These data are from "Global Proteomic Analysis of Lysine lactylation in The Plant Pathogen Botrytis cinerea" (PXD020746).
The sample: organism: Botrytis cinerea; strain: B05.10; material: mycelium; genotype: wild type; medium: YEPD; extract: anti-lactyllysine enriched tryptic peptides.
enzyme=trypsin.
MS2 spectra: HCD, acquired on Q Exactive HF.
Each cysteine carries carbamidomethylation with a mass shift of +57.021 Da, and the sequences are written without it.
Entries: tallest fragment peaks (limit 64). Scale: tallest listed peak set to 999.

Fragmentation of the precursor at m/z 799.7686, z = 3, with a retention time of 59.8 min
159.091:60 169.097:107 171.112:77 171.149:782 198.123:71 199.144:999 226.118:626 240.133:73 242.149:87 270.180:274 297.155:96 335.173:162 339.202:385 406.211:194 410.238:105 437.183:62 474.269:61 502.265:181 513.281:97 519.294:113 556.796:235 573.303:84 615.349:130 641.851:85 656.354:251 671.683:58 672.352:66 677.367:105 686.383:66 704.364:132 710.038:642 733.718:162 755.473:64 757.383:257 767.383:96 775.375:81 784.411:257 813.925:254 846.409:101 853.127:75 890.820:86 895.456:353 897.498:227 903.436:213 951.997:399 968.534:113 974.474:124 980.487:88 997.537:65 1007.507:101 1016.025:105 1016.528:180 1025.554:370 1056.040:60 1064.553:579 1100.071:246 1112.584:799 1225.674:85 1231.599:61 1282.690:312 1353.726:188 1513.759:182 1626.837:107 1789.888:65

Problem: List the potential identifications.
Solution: VVAPQLYLCAGISGAIQHLAGMK - very likely

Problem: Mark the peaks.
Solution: b2 = 199.144, y11 = 1112.584, a2 = 171.149, y20^3 = 710.038, PQ internal = 226.118, y20^2 = 1064.553, y18^2 = 951.997, PQL internal = 339.202, y10 = 1025.554, y17^2 = 895.456, y13 = 1282.690, b3 = 270.180, y15^2 = 757.383, y7 = 784.411, y16^2 = 813.925, y6 = 656.354, y21^2 = 1100.071, y11^2 = 556.796, y8 = 897.498, y4 = 406.211, y14 = 1353.726, y15 = 1513.759, y5-NH3 = 502.265, y19^2 isotope = 1016.528, y3 = 335.173, y21^3 = 733.718, PQLYL internal = 615.349, y5 = 519.294, y9 = 968.534, AP internal = 169.097, y16 = 1626.837, APQL internal = 410.238, y14^2 = 677.367, y19^2 = 1016.025, y19-NH3^2 = 1007.507, y10^2 = 513.281, y7-NH3 = 767.383, APQ internal = 297.155, QL internal = 242.149, y12 = 1225.674, y13^2 = 641.851, PQLYLC internal = 775.375, VA internal = 171.112, PQ-CO internal = 198.123, y17 = 1789.888, YLC internal = 437.183, y20-NH3^2 = 1056.040